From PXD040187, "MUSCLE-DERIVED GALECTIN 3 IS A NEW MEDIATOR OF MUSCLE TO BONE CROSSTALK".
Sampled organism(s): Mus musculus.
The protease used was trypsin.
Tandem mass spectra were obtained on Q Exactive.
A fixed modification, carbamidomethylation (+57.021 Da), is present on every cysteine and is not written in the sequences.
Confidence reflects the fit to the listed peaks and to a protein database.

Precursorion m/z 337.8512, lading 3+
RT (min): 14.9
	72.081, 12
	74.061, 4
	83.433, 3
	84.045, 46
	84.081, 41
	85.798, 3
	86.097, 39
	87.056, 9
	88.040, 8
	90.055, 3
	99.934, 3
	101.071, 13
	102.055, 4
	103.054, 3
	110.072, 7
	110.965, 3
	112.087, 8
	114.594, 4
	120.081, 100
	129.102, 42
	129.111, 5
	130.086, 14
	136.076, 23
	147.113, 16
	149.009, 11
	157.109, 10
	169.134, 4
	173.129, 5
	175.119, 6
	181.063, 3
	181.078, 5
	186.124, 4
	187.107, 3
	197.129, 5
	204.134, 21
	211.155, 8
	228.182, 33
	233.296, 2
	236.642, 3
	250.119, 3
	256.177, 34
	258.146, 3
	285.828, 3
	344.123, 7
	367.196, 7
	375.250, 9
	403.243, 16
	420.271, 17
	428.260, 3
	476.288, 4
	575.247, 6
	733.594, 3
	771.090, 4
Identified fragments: 72.08 imm. V; 74.06 y1^2+; 84.05 imm. Q-NH3; 84.08 imm. K-NH3; 87.06 imm. N; 101.07 imm. Q; 112.09 imm. R-NH3; 120.08 b2-NH3^2+; 129.10 y1-H2O; 129.11 a1; 130.09 y1-NH3; 136.08 imm. Y; 147.11 y1; 186.12 y2-H2O; 187.11 y2-NH3; 204.13 y2; 228.18 a2; 256.18 b2; 367.20 y3; 375.25 a3; 403.24 b3
Peptide candidates:
1. RVFQNYGK (prob. 95%)
Error: +2.0 ppm
Bonds covered: 5 of 7
Protein: Annexin A1 (Anxa1, P10107)
Location: 235-242
Residues whose order the peaks leave open: R1-V2, Q4-N5